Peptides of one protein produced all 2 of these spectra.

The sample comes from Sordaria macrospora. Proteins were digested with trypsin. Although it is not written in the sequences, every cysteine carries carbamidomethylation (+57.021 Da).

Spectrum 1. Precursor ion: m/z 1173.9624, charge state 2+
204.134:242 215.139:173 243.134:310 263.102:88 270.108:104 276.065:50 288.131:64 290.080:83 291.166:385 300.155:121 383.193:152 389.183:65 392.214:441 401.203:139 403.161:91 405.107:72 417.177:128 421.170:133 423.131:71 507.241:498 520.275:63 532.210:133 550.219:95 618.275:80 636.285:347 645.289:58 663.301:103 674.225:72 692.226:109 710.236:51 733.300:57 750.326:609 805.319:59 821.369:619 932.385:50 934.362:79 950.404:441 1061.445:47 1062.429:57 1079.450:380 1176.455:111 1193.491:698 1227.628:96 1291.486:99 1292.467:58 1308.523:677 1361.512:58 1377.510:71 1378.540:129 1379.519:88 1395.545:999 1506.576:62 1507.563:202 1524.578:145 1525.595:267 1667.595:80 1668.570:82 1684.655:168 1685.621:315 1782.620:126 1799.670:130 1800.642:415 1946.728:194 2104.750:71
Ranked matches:
1. IEGTFDCESN(+0.98)NEEANEDTSGK	85%
2. IEGTFDCESNN(+0.98)EEANEDTSGK	10%
The fragments leave the site open.
Peak labels for the first candidate:
- 204.134: y2
- 215.139: a2
- 243.134: b2
- 263.102: int. FD
- 276.065: int. DC
- 290.080: int. CE
- 291.166: y3
- 300.155: b3
- 383.193: b4-H2O
- 392.214: y4
- 401.203: b4
- 405.107: int. DCE
- 421.170: int. GTFD
- 423.131: int. FDC
- 507.241: y5
- 618.275: y6-H2O
- 636.285: y6
- 645.289: b6-H2O
- 663.301: b6
- 733.300: y7-NH3
- 750.326: y7
- 805.319: b7-H2O
- 821.369: y8
- 932.385: y9-H2O
- 934.362: b8-H2O
- 950.404: y9
- 1061.445: y10-H2O
- 1062.429: y10-NH3
- 1079.450: y10
- 1176.455: y11-NH3
- 1193.491: y11
- 1291.486: y12-NH3
- 1308.523: y12
- 1378.540: y13-NH3
- 1379.519: b12-H2O
- 1395.545: y13
- 1506.576: y14-H2O
- 1507.563: y14-NH3
- 1524.578: y14
- 1525.595: y14+i
- 1667.595: y15-NH3
- 1782.620: y16-NH3
- 1799.670: y16
- 1946.728: y17

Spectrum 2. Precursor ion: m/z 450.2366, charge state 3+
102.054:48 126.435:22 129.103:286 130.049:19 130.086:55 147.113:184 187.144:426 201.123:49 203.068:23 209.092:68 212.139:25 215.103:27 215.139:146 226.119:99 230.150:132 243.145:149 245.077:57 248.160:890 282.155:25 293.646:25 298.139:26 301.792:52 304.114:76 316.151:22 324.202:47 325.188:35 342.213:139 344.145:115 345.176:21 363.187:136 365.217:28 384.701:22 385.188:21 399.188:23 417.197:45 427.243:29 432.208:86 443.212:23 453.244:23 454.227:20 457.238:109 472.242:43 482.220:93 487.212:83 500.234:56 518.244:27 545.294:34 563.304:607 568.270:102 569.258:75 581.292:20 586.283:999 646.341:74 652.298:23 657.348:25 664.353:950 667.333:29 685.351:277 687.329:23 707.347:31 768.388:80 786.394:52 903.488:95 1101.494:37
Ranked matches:
1. NKVDEVTISDTK	99%
Peak labels:
- 102.054: Imm-E
- 129.103: y1-H2O
- 130.086: y1-NH3
- 147.113: y1
- 187.144: int. TI-CO
- 201.123: int. VT
- 203.068: int. SD
- 215.103: int. VD
- 215.139: int. TI
- 226.119: b2-NH3
- 230.150: y2-H2O
- 243.145: b2
- 245.077: int. DE
- 248.160: y2
- 282.155: y5^2
- 293.646: b5^2
- 298.139: int. ISD-H2O
- 304.114: int. SDT
- 316.151: int. ISD
- 324.202: b3-H2O
- 325.188: b3-NH3
- 342.213: b3
- 344.145: int. VDE
- 345.176: y3-H2O
- 363.187: y3
- 384.701: b7-H2O^2
- 385.188: b7-NH3^2
- 417.197: int. TISD
- 432.208: y4-H2O
- 443.212: int. VDEV
- 457.238: b4
- 472.242: int. KVDE
- 545.294: y5-H2O
- 563.304: y5
- 568.270: b5-H2O
- 569.258: b5-NH3
- 586.283: b5
- 646.341: y6-H2O
- 664.353: y6
- 667.333: b6-H2O
- 685.351: b6
- 768.388: b7-H2O
- 786.394: b7

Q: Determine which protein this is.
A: Uncharacterized protein (SMACR_05542, A0A8S9A1P9).

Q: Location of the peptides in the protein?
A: NKVDEVTISDTK (137-148), IEGTFDCESNNEEANEDTSGK (347-367).

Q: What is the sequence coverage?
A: 8%, that is 33 of 413 residues.